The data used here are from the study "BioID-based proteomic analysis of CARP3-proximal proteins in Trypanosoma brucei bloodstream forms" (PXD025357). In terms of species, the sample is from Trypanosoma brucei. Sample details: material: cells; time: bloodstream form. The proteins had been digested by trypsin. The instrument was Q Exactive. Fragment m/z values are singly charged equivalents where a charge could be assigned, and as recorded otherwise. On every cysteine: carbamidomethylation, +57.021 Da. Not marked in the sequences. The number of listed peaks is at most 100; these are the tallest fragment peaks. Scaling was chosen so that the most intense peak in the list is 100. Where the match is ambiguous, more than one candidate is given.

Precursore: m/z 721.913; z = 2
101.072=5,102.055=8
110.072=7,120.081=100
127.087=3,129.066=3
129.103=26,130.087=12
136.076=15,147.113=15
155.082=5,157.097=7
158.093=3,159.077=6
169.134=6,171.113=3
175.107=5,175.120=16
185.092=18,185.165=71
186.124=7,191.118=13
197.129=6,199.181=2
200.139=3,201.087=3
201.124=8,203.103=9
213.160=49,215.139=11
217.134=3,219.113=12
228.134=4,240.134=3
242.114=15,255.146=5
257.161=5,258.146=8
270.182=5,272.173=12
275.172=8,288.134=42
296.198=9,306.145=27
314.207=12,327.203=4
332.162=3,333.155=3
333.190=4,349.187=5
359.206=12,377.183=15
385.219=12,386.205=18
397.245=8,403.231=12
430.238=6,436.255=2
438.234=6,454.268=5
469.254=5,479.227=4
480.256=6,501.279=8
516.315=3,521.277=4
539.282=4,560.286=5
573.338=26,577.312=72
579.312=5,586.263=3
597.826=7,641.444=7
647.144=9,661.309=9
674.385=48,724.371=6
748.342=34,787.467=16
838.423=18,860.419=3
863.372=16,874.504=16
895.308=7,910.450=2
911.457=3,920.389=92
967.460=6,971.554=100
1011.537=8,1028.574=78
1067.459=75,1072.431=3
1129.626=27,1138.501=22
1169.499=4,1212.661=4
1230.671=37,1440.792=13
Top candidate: LVTTGPSLTGIQQK
Match confidence: firm
Could also be: -
Calculated monoisotopic mass: 1441.8140 Da
Intensity explained: 42%
Backbone bonds with an ion: 12 of 13
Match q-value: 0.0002
Precursor neutral mass: 1441.811 Da
Order not fixed by the main ion series: L1-V2
Peak identities: 101.072 [immonium Q], 129.103 [y1-H2O+], 130.087 [y1-NH3+], 147.113 [y1+], 185.165 [a2+], 213.160 [b2+], 242.114 [int. GPS], 257.161 [y2-H2O+], 258.146 [y2-NH3+], 275.172 [y2+], 296.198 [b3-H2O+], 314.207 [b3+], 385.219 [y3-H2O+], 386.205 [y3-NH3+], 397.245 [b4-H2O+], 403.231 [y3+], 454.268 [b5-H2O+], 516.315 [y4+], 573.338 [y5+], 674.385 [y6+], 787.467 [y7+], 874.504 [y8+], 971.554 [y9+], 1028.574 [y10+], 1129.626 [y11+], 1212.661 [y12-H2O+], 1230.671 [y12+]